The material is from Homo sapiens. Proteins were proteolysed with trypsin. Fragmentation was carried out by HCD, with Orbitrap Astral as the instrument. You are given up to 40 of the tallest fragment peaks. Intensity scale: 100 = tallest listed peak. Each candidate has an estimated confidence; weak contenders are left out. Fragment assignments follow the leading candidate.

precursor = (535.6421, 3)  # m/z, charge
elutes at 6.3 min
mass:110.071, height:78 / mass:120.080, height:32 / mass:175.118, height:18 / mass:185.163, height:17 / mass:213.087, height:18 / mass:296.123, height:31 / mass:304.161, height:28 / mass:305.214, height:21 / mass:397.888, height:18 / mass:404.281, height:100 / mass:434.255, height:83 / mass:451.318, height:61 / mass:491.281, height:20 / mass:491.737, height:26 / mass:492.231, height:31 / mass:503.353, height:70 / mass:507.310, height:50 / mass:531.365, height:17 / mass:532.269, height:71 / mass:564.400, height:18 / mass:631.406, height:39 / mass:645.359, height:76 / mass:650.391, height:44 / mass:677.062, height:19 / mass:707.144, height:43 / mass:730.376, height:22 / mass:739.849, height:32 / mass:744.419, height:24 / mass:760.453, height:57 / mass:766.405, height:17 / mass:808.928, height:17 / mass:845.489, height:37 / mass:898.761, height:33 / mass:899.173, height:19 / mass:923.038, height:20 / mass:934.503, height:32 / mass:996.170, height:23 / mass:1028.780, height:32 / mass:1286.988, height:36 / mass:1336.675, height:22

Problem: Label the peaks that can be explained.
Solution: 404.281 = b1+, 645.359 = y5+, 532.269 = y4+, 503.353 = b2+, 760.453 = b4+, 631.406 = b3+, 304.161 = y2+, 744.419 = y6+, 305.214 = tag ion, 175.118 = y1+

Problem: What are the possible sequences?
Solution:
  (tmtpro)-VVQETVLVEER (99%)

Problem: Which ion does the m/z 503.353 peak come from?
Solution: Identity of m/z 503.353: b2+ - the first 2 residues (VV), charge 1+.

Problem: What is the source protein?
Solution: Band 4.1-like protein 3 (EPB41L3, Q9Y2J2), residues 851 to 861.